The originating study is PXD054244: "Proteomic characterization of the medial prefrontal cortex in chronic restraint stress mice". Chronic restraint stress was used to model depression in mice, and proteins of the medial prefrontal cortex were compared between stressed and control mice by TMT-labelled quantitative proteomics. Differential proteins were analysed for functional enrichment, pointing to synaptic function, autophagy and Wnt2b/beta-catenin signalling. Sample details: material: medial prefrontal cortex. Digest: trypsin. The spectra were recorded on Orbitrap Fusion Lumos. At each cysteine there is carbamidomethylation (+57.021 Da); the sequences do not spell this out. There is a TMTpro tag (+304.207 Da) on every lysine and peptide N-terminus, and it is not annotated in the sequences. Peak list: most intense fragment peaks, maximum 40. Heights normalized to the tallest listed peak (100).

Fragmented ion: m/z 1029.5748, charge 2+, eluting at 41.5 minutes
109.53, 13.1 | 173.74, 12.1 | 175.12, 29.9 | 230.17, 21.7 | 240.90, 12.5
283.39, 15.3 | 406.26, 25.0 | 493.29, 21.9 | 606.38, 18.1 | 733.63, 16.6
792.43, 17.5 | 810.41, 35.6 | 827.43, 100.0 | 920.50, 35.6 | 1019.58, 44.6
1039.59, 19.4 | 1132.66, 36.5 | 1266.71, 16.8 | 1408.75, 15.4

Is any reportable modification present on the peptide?
No, none.

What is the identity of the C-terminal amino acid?
R = arginine.

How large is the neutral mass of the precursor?
Evaluating 2 × (m/z − 1.00728) gives 2057.135 Da.

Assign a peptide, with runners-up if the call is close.
1) TSLGEQVIVPPSELER (99%)

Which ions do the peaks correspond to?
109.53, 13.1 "unassigned" | 173.74, 12.1 "unassigned" | 175.12, 29.9 "y1+" | 230.17, 21.7 "unassigned" | 240.90, 12.5 "unassigned"
283.39, 15.3 "unassigned" | 406.26, 25.0 "b1+" | 493.29, 21.9 "b2+" | 606.38, 18.1 "b3+" | 733.63, 16.6 "unassigned"
792.43, 17.5 "b5+" | 810.41, 35.6 "y7-NH3+" | 827.43, 100.0 "y7+" | 920.50, 35.6 "b6+" | 1019.58, 44.6 "b7+"
1039.59, 19.4 "y9+" | 1132.66, 36.5 "b8+" | 1266.71, 16.8 "y11+" | 1408.75, 15.4 "unassigned"

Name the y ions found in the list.
y1, y7, y9 and y11.

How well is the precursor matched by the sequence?
That is an error of +1.0 ppm, since the calculated m/z is 1029.5737.

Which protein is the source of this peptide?
Protein arginine N-methyltransferase 7 (Prmt7, Q922X9), residues 203 to 218.